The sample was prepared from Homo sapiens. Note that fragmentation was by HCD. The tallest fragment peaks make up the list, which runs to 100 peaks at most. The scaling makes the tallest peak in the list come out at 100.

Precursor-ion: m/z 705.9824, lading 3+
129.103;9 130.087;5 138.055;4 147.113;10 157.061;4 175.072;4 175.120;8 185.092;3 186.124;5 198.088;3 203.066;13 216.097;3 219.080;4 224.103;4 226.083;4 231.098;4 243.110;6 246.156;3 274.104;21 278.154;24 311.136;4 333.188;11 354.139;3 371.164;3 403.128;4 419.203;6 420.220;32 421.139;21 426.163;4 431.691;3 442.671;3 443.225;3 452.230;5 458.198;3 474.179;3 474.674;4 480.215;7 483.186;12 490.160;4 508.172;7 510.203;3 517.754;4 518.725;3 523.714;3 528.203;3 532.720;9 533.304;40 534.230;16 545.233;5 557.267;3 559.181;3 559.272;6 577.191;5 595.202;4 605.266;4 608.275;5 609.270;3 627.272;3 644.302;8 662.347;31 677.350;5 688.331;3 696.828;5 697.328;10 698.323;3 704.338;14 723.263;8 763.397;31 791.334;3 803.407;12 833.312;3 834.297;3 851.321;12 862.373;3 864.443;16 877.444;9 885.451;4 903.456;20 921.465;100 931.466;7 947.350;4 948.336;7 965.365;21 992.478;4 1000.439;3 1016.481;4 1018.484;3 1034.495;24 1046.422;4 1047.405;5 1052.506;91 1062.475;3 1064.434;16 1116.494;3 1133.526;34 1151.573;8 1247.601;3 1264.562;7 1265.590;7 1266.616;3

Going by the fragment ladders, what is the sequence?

The precursor m/z of 705.9824 at charge 3+ translates to a neutral mass of 2114.925 Da.

The y-ion series, read from the C-terminus, with a start of 19.018 (water plus a proton):
y1 175.120: +156.102 = R
y2 246.156: +71.036 = A
y3 333.188: +87.032 = S
y4 420.220: +87.032 = S
y5 533.304: +113.084 = L/I
y6 662.347: +129.043 = E
y7 763.397: +101.050 = T
y8 864.443: +101.046 = T
y9 921.465: +57.022 = G
y10 1052.506: +131.041 = M
y11 1151.573: +99.067 = V
From the end of the y ladder to the whole peptide (MH+): 964.36 = an unread stretch

b ladder (N-terminus first), start = proton (1.007):
b2 203.066: +202.059 = maybe A + M, or D + S; order not shown
b3 274.104: +71.038 = A
b4 421.139: +147.035 = M(+15.99)
b5 508.172: +87.033 = S
b6 595.202: +87.030 = S
b7 723.263: +128.061 = Q
b8 851.321: +128.058 = Q
b9 965.365: +114.044 = N
b10 1064.434: +99.069 = V

These steps get as far as (202.059 Da)AM(ox)SSQQNVMGTTELSSAR, leaving the gaps open. Read L as L or I.

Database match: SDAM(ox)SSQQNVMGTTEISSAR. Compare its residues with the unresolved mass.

The gap of 202.059 is SD, calculated 202.059.
Its calculated mass is 2114.921 Da, and the precursor gives 2114.925.

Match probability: 0.99
Labelled peaks: 175.120 y(1) +R, 246.156 y(2) +A, 333.188 y(3) +S, 420.220 y(4) +S, 533.304 y(5) +I, 662.347 y(6) +E, 763.397 y(7) +T, 864.443 y(8) +T, 921.465 y(9) +G, 1052.506 y(10) +M, 1151.573 y(11) +V, 203.066 b(2) +SD, 274.104 b(3) +A, 421.139 b(4) +M(ox), 508.172 b(5) +S, 595.202 b(6) +S, 723.263 b(7) +Q, 851.321 b(8) +Q, 965.365 b(9) +N, 1064.434 b(10) +V, 903.456 y(9)-H2O, 452.230 y(9)-H2O(2+), 1034.495 y(10)-H2O, 517.754 y(10)-H2O(2+), 1247.601 y(12)-H2O, 688.331 y(13)-H2O(2+), 403.128 b(4)-H2O, 490.160 b(5)-H2O, 577.191 b(6)-H2O, 833.312 b(8)-H2O, 834.297 b(8)-NH3, 947.350 b(9)-H2O, 948.336 b(9)-NH3, 1000.439 b(10)-CH4SO, 1046.422 b(10)-H2O, 1047.405 b(10)-NH3, 175.072 a(2), 198.088 SQ-H2O internal, 216.097 SQ internal, 219.080 AM(ox) internal, 231.098 TE internal, 243.110 QN internal, 458.198 SQQN internal